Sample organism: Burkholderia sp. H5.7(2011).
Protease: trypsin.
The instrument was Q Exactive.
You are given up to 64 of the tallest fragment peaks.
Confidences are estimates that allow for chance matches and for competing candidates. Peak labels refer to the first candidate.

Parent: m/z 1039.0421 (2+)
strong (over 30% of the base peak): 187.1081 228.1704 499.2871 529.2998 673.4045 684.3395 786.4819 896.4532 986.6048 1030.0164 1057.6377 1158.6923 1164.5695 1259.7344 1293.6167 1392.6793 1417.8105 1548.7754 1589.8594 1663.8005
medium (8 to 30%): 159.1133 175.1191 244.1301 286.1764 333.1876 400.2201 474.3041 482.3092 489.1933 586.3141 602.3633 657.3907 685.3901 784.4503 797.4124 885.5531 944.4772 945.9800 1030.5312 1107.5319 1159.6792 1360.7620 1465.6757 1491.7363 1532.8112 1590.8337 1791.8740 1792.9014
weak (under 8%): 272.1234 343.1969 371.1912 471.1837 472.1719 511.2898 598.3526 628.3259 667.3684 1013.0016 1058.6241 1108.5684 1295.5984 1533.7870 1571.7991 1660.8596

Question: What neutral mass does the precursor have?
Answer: 2076.070 Da, found by subtracting 1.00728 from the m/z and multiplying the difference by 2.

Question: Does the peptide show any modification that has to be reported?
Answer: No, none to report.

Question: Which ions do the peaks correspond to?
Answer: 159.11 is a2, 175.12 is y1, 187.11 is b2, 228.17 is VK internal, 244.13 is KD internal, 272.12 is DGV internal, 286.18 is b3, 333.19 is y3, 343.20 is VKD internal, 371.19 is DGVV internal, 400.22 is VKDG internal, 511.29 is b5-H2O, 529.30 is b5, 586.31 is b6, 657.39 is a7, 667.37 is b7-H2O, 684.34 is y6, 685.39 is b7, 784.45 is b8, 797.41 is y7, 896.45 is y16(2+), 944.48 is y8, 945.98 is y17(2+), 1030.02 is precursor-H2O(2+), 1030.53 is precursor-NH3(2+), 1107.53 is y9, 1164.57 is y10, 1293.62 is y11, 1392.68 is y12, 1491.74 is y13, 1548.78 is y14, 1663.80 is y15, 1791.87 is y16

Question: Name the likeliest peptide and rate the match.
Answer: {"SVVKDGVVEGYFLSTYSAR": 0.99}
Probable co-eluting peptide: TSDNAGDGTTTATVLAQSIVR (2+), giving 474.30 is y4, 489.19 is b5, 602.36 is y5, 673.40 is y6, 786.48 is y7, 885.55 is y8, 986.60 is y9, 1057.64 is y10, 1158.69 is y11, 1259.73 is y12, 1417.81 is y14, 1589.86 is y16